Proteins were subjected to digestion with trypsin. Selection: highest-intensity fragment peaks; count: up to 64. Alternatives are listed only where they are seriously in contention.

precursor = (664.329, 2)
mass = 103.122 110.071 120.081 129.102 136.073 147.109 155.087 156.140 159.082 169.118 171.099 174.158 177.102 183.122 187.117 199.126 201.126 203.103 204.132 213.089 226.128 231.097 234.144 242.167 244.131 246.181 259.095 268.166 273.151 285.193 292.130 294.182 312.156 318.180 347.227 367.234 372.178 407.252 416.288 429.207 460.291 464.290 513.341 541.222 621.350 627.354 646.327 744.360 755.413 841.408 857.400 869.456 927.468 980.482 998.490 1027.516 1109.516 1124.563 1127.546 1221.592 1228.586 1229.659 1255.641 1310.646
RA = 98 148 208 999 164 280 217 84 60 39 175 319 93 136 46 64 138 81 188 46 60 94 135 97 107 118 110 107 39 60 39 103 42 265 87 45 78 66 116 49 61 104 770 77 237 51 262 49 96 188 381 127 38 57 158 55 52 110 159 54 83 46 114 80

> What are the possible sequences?
1. VTEENYQFLGK [99%]

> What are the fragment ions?
Imm-F = 120.081, y1-18 = 129.102, Imm-Y = 136.073, b2 = 201.126, y2 = 204.132, b3-18 = 312.156, y4 = 464.290, y6 = 755.413, y7 = 869.456, y8-18 = 980.482, y8 = 998.490, y9-18 = 1109.516, y9 = 1127.546, y10 = 1228.586